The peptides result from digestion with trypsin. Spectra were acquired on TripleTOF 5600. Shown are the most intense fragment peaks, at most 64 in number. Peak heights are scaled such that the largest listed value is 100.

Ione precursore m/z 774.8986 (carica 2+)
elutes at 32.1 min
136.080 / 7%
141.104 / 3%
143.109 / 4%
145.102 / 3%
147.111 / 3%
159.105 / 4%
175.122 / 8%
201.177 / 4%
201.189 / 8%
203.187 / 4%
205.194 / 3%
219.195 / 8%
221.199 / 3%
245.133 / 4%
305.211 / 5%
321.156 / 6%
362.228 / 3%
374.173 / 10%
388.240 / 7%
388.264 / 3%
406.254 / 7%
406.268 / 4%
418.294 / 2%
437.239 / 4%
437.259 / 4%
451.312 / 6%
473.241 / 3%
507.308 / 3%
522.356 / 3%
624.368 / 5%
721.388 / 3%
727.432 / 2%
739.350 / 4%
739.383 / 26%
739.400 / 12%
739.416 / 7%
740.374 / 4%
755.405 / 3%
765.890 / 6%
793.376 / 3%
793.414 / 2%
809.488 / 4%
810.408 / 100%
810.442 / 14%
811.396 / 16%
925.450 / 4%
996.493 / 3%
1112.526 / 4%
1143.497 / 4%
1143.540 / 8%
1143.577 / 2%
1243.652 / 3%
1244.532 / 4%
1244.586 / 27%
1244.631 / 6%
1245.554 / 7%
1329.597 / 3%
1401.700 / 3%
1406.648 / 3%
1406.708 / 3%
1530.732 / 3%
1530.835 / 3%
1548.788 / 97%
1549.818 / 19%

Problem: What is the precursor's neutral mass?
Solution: In daltons, 1547.783, from (m/z − 1.00728) × 2.

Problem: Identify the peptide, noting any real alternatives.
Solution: (itraq8)-TFADPFEVYR [firm]

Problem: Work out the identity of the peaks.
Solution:
y1	175.122
y2-NH3	321.156
PFE internal	374.173
b1	406.254
y3	437.259
PFEV internal	473.241
b3	624.368
b4-H2O	721.388
b4	739.400
precursor-H2O^2	765.890
y6-NH3	793.376
y6	810.408
y7	925.450
y8	996.493
y9	1143.540

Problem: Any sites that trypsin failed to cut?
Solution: Zero missed sites.

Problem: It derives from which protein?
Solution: anthranilate synthase (Ahy_A10g049726, A0A445B7T0), residues 340 to 349 (not unique: other genes encoding it, 3).

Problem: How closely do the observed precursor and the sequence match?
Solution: By calculation the m/z is 774.9036, which means an error of -6.5 ppm.

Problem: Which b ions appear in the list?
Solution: b1, b3 and b4.